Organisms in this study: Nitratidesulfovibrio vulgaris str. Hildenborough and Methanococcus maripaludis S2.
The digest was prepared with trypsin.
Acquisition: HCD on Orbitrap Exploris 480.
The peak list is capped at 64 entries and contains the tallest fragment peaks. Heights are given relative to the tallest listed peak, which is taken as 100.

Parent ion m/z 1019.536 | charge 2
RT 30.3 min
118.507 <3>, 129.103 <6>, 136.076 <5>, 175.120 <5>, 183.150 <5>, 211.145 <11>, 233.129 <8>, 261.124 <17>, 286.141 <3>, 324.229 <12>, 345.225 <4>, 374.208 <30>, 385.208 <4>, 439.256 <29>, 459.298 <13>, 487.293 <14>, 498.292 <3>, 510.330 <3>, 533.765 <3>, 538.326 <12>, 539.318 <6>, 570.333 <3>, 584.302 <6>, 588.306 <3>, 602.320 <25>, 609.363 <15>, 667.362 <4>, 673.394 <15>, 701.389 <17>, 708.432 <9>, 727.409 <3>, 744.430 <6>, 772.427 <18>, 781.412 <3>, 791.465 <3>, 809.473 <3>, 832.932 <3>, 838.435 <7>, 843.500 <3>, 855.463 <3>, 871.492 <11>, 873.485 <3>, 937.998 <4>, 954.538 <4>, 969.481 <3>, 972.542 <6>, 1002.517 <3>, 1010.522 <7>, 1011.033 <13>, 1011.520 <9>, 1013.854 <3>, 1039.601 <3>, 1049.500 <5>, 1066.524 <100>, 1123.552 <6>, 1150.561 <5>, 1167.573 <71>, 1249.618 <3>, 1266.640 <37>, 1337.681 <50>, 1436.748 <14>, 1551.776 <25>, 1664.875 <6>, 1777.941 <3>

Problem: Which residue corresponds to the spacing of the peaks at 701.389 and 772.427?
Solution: Difference 71.038, in line with alanine (A) (residue mass 71.037).

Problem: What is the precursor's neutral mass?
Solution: Multiplying (m/z − 1.00728) by 2 gives a neutral mass of 2037.057 Da.

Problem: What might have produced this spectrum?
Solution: YPLIDVAVTPMGNGAGHAVR
Conf.: 99%

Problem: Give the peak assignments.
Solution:
imm Y 136.08
y1 175.12
int. PL-CO 183.15
int. PL 211.15
a2 233.13
b2 261.12
int. DVA 286.14
int. PLI 324.23
y3 345.23
b3 374.21
int. DVAV 385.21
int. PLID 439.26
a4 459.30
b4 487.29
y11 2+ 533.77
int. PLIDV 538.33
b5 602.32
int. PLIDVA 609.36
y7 667.36
a6 673.39
b6 701.39
a7 744.43
b7 772.43
y8 781.41
y17 2+ 832.93
y9 838.44
a8 843.50
b8 871.49
y19 2+ 938.00
b9-H2O 954.54
b9 972.54
prec-H2O 2+ 1010.52
prec-H2O 2+ iso1 1011.03
y11-NH3 1049.50
y11 1066.52
y12 1167.57
y13-NH3 1249.62
y13 1266.64
y14 1337.68
y15 1436.75
y16 1551.78
y18 1777.94

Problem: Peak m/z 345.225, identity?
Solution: At m/z 345.225 the ion is y3, which denotes the last 3 residues (AVR), charge 1+.

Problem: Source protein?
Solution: Tetrahydromethanopterin S-methyltransferase subunit H (mtrH, Q6LWY7, Methanococcus maripaludis), residues 191 to 210.